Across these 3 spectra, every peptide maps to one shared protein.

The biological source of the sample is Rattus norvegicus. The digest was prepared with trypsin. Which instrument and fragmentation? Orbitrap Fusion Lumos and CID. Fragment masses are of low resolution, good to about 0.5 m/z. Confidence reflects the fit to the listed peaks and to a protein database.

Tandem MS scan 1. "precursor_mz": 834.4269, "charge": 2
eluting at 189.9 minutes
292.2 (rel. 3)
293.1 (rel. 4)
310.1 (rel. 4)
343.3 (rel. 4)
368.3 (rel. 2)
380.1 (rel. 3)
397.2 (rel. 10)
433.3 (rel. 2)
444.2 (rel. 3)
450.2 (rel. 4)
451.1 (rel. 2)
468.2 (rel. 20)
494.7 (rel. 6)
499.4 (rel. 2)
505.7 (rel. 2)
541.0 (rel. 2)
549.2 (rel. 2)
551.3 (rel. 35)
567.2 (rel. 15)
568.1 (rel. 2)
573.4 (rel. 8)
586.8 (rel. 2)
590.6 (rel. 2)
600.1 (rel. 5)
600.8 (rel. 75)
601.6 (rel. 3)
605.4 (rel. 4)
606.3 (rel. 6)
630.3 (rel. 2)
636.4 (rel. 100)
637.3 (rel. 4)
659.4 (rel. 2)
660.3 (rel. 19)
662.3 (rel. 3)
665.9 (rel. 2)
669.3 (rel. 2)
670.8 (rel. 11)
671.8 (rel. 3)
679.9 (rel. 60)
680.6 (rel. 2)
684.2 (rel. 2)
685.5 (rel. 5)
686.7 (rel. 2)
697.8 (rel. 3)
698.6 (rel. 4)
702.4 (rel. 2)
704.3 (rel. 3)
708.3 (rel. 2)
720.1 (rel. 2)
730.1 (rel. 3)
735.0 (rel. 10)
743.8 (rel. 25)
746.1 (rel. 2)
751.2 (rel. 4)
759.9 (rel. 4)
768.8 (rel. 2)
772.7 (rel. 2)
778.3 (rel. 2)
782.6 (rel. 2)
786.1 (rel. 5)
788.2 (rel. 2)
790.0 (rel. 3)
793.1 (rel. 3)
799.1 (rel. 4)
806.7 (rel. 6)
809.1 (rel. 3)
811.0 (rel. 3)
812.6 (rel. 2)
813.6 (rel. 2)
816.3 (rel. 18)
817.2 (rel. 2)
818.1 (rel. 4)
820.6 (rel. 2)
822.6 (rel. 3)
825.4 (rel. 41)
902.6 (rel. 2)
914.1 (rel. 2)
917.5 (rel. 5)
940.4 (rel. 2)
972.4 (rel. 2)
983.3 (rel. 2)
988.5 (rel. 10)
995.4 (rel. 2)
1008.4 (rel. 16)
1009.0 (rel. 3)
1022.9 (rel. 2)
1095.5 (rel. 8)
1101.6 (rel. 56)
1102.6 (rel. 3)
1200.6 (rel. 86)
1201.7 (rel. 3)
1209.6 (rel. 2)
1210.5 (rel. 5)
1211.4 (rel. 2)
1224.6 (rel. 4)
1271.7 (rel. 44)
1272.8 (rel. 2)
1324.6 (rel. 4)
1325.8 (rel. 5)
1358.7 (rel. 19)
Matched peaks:
y2 +QY 310.1
y3 +S 397.2
y4 +A 468.2
y5 +V 567.2
y9 1008.4
y10 +S 1095.5
y11 +E 1224.6
b1 +(+229.16)-L 343.3
b2 +T 444.2
b3 +E 573.4
b4 +S 660.3
b6 +PC(+57.02) 917.5
b7 +A 988.5
b8 +L 1101.6
b9 +V 1200.6
b10 +A 1271.7
b11 +S 1358.7
y2-H2O 292.2
y2-NH3 293.1
y4-H2O 450.2
y6-H2O 662.3
p-H2O^2 825.4
y5 13C 568.1
b8 13C 1102.6
b9 13C 1201.7
b10 13C 1272.8
Shortlist: {"(+229.16)-LTESPC(+57.02)ALVASQY": "99%"}

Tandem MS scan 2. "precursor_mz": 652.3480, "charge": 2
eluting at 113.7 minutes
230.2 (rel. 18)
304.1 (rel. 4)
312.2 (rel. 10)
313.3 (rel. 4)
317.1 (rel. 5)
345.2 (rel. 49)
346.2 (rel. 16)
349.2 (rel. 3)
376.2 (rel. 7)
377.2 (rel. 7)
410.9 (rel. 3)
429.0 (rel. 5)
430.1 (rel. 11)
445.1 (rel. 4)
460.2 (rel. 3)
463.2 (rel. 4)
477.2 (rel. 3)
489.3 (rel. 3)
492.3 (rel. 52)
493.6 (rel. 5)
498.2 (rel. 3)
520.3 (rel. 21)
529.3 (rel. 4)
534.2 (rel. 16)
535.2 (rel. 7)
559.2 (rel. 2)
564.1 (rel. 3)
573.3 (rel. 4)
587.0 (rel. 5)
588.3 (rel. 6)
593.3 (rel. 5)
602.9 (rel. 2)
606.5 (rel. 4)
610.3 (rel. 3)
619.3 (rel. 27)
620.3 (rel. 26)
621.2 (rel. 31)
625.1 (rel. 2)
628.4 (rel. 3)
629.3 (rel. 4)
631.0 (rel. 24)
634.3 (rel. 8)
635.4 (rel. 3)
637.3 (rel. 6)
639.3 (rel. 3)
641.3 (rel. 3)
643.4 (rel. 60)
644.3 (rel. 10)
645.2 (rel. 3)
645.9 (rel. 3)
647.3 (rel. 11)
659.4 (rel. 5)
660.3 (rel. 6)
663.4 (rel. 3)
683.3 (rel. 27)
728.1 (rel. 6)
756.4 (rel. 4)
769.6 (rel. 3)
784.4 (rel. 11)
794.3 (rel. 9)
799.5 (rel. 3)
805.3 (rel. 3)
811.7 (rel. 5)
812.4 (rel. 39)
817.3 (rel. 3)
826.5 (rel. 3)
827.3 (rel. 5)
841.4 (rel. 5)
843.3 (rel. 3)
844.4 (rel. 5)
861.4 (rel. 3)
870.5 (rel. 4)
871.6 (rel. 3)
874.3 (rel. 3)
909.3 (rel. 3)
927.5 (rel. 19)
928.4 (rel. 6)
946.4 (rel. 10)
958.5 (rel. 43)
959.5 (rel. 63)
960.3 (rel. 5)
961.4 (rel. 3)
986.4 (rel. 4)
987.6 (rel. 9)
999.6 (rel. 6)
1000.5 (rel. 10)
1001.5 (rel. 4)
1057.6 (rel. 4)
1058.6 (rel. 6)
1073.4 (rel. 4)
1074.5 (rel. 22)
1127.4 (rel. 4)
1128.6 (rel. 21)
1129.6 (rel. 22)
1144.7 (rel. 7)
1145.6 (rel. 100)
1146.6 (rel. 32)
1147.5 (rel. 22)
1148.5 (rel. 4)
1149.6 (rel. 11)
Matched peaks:
y1 +K(+229.16) 376.2
y2 +S 463.2
y3 +G 520.3
y4 +Y 683.3
y5 +E 812.4
y6 +D 927.5
b1 +(+229.16)-F 377.2
b2 +D 492.3
b3 +E 621.2
b4 +Y 784.4
b5 +G 841.4
b6 +S 928.4
y5-H2O 794.3
a1 349.2
a3 593.3
a4 756.4
p-H2O^2 643.4
Shortlist: {"(+229.16)-FDEYGSK(+229.16)": "99%"}

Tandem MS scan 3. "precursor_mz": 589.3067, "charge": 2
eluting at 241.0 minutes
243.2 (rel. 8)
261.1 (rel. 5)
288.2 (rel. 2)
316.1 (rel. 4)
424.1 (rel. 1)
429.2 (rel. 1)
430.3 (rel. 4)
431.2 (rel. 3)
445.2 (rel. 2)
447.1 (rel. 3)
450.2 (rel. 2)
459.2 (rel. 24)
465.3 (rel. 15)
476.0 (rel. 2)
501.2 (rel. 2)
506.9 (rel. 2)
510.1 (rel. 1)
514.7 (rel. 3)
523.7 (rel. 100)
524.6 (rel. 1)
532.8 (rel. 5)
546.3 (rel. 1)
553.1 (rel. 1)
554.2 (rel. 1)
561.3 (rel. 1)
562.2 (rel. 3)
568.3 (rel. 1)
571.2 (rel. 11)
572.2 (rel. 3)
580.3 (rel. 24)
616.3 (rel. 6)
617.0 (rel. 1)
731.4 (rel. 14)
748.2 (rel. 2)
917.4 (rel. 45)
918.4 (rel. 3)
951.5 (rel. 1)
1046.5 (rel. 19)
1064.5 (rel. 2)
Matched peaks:
y2 +EL 261.1
y3 +W 447.1
y4 +D 562.2
y5 +W 748.2
b2 +(+229.16)-TV 430.3
b3 +W 616.3
b4 +D 731.4
b5 +W 917.4
b6 +E 1046.5
y2-H2O 243.2
p-H2O^2 580.3
b5 13C 918.4
Shortlist: {"(+229.16)-TVWDWEL": "99%"}

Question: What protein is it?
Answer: Endoplasmin (Hsp90b1, Q66HD0).

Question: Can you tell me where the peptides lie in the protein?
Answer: TVWDWEL (329-335), FDEYGSK (398-404), LTESPCALVASQY (640-652).

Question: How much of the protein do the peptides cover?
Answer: The covered part amounts to 27 of 804 residues (3%).